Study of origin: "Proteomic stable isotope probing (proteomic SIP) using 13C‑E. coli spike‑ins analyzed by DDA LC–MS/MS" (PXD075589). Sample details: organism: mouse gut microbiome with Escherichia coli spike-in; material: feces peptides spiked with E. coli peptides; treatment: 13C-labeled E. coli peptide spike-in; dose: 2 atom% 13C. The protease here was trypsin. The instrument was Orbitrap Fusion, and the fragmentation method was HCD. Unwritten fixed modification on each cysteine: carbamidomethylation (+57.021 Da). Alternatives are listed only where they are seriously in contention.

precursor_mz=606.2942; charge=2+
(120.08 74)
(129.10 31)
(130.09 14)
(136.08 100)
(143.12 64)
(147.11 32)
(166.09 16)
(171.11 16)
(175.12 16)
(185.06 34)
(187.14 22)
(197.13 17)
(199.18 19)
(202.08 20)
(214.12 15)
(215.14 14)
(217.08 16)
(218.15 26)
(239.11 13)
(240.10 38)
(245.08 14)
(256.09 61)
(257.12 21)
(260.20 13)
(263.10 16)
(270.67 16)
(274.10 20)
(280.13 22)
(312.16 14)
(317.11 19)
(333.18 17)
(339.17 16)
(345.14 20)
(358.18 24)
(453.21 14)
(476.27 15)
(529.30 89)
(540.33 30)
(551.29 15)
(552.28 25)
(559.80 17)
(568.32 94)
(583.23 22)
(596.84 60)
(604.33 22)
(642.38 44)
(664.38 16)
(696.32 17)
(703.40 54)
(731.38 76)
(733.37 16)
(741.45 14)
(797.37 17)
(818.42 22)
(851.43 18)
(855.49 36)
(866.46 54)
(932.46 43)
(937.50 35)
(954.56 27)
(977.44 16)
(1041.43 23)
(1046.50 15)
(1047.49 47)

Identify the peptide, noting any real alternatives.
SRNPIYSNNF (prob. 99%)

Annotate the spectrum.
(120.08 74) F immonium
(129.10 31) ?
(130.09 14) ?
(136.08 100) Y immonium
(143.12 64) ?
(147.11 32) ?
(166.09 16) y1
(171.11 16) ?
(175.12 16) ?
(185.06 34) ?
(187.14 22) ?
(197.13 17) ?
(199.18 19) ?
(202.08 20) ?
(214.12 15) ?
(215.14 14) ?
(217.08 16) ?
(218.15 26) ?
(239.11 13) ?
(240.10 38) ?
(245.08 14) ?
(256.09 61) ?
(257.12 21) ?
(260.20 13) ?
(263.10 16) y2-17
(270.67 16) ?
(274.10 20) ?
(280.13 22) y2
(312.16 14) ?
(317.11 19) ?
(333.18 17) ?
(339.17 16) ?
(345.14 20) ?
(358.18 24) b3
(453.21 14) ?
(476.27 15) ?
(529.30 89) ?
(540.33 30) a5
(551.29 15) b5-17
(552.28 25) ?
(559.80 17) ?
(568.32 94) b5
(583.23 22) ?
(596.84 60) ?
(604.33 22) ?
(642.38 44) ?
(664.38 16) ?
(696.32 17) ?
(703.40 54) ?
(731.38 76) b6
(733.37 16) ?
(741.45 14) ?
(797.37 17) ?
(818.42 22) b7
(851.43 18) ?
(855.49 36) ?
(866.46 54) ?
(932.46 43) b8
(937.50 35) ?
(954.56 27) ?
(977.44 16) ?
(1041.43 23) ?
(1046.50 15) b9
(1047.49 47) ?

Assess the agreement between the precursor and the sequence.
The theoretical value, m/z 606.2938, yields a relative error of +0.6 ppm.

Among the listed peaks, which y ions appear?
y1 and y2.